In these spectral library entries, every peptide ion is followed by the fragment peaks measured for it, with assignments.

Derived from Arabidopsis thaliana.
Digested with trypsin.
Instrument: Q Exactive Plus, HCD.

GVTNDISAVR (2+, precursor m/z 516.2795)
101.072 78
102.056 39
110.072 97
112.087 42 imm. R-NH3
115.087 48
120.081 122
129.066 108
129.103 999 a2
130.087 39
136.076 119
143.118 58
147.113 46
155.118 51
157.098 270 b2
157.134 59
158.093 68 y1-NH3
159.077 68 internal SA
159.113 45
169.134 71
171.077 51
173.129 80 internal VT-CO
175.119 439 y1
183.114 59 internal VT-H2O
185.129 61
187.109 69
189.088 38
197.129 52
198.088 59 internal TN-H2O
199.072 72
200.140 63
201.124 98 internal VT
215.140 43
216.099 149 internal TN
228.135 38
230.079 64 internal ND
240.135 50 b3-H2O
243.109 72
243.134 39
257.162 95 y2-NH3
258.146 59 b3
273.120 41
282.110 39
312.174 41
328.200 42 y3-NH3
331.125 171 internal TND
333.179 38
343.163 42 internal NDI
345.225 129 y3
362.183 48
381.178 47
399.189 79
412.876 45
415.231 47 y4-NH3
432.258 688 y4
485.286 38
543.327 185
545.342 515 y5
570.380 39
642.386 60
660.371 338 y6
757.378 51
774.412 251 y7
858.436 39 y8-NH3
875.460 286 y8
Reliability: 99%

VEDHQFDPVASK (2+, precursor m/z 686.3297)
101.071 95 imm. Q
110.072 337 imm. H
117.066 118
120.081 188 imm. F
129.102 999 y1-H2O
130.086 347 y1-NH3
136.076 298
145.061 246
147.113 457 y1
155.081 91
157.097 159
158.092 134
169.133 188
173.091 211
175.119 293
183.149 92
197.129 132
199.108 157
201.087 414
201.123 157 a2
211.144 112
215.103 122
216.134 113 y2-H2O
217.081 117
225.098 92
226.118 105
232.140 162
234.145 344 y2
240.134 93 internal VAS-H2O
244.129 209
253.092 146
258.144 192 internal VAS
268.165 106 internal PVA
272.124 96
276.155 107
284.124 126
285.155 99
302.134 97
305.181 334 y3
347.192 171
359.155 92
361.025 121
369.186 111
436.181 91 b7 2+
448.241 316
481.202 114 b4
498.231 101
501.302 366 y5
528.219 103 internal DHQF
545.301 91
549.283 121
572.315 541
586.327 119
595.306 108
609.259 181 b5
643.246 96
670.313 100
796.381 227
871.357 302 b7
911.415 129
969.391 111
1012.457 134
1127.495 193
1153.538 134
Reliability: 99%

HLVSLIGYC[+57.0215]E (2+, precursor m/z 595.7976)
102.055 90 imm. E
110.071 415 imm. H
116.016 95
119.049 50
120.081 88
129.102 77
130.050 192 y1-H2O
133.043 759 imm. C(cam)
136.076 999 imm. Y
143.118 56
147.113 39
148.060 236 y1
173.128 47 internal SL-CO
175.119 37
178.133 58
181.097 123
182.045 39
193.097 142 internal GY-CO
195.088 34
199.053 34
199.071 36
201.123 45 internal SL
221.092 67 internal GY
223.155 274 a2
238.118 36
245.057 36
246.043 99
251.150 530 b2
255.043 38
262.086 78
273.054 150
274.035 34
282.181 49 internal LVS-H2O
290.080 411 y2-H2O
290.112 46
291.062 183
300.193 38 internal LVS
308.090 774 y2
308.167 60
324.100 55 internal YC[+57.0215]
332.208 260
350.218 171 b3
358.149 48
381.122 47 internal GYC[+57.0215]
418.281 39
419.239 123 b4-H2O
433.257 33
437.250 143 b4
451.265 63
471.234 47
522.340 161 a5
532.324 205 b5-H2O
550.334 259 b5
589.345 45
607.353 48
621.369 49
635.426 39 a6
663.419 88 b6
692.441 52 a7
702.426 59 b7-H2O
720.439 237 b7
758.444 39
855.513 39 a8
883.497 39 b8
Reliability: 99%

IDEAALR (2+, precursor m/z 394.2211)
102.055 83 imm. E
109.040 85
110.072 165
112.087 109 imm. R-NH3
115.087 75
116.071 80
120.081 788
125.035 644
127.050 72
129.102 141
130.086 81
136.076 53
137.035 128
147.113 100
155.045 134
155.081 42
156.113 64
157.072 43
157.133 167
158.092 228 y1-NH3
169.133 258
173.128 64
175.119 999 y1
183.113 208
185.127 69
197.128 184
201.086 65
201.123 370 a2
212.102 45
215.081 196
215.138 84
217.081 52
229.117 261 b2
238.082 41
243.145 254
244.108 250
245.077 167
255.108 61
256.109 136
271.176 219 y2-NH3
272.136 240
274.118 408
276.168 61
288.203 86 y2
289.161 219
296.135 39
311.171 75
316.113 239 internal DEA
342.213 86 y3-NH3
359.239 180 y3
371.202 53
387.151 111 internal DEAA
388.229 433
413.251 50 y4-NH3
430.277 480 y4
468.258 137
485.283 918
541.308 117 y5-H2O
542.302 39
559.319 705 y5
632.352 91
656.335 58 y6-H2O
657.321 52 y6-NH3
674.346 982 y6
Reliability: 90%

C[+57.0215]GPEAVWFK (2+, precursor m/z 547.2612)
101.071 123
102.055 129 imm. E
104.053 70
110.071 380
115.087 74
116.016 105
120.081 999 imm. F
127.050 441
127.086 130
129.102 707 y1-H2O
130.065 129
130.086 379 y1-NH3
133.043 389 a1
133.086 680
136.075 510
141.065 97
143.117 78
145.043 206
147.112 566 y1
155.081 115
157.133 362
159.076 123
159.091 424 imm. W
173.038 138
173.128 153
175.119 229
177.113 86
185.128 127
187.071 98
190.064 309 a2
197.128 93
199.107 225
200.139 110
201.087 74
201.123 99
204.134 94
215.139 70
218.059 232 b2
227.102 338
243.132 88
249.158 128
263.138 154
276.171 80 y2-H2O
284.123 89 internal GPE
286.156 86
294.180 497 y2
298.139 440 internal PEA
306.158 159
315.108 99 b3
351.202 123
355.161 93 internal GPEA
357.188 79
369.211 124
397.207 184 internal PEAV
438.734 149 y7 2+
480.259 411 y3
555.289 97
579.329 113 y4
650.365 242 y5
761.400 77 y6-H2O
779.407 192 y6
817.439 115
876.462 147 y7
933.478 68 y8
Reliability: 99%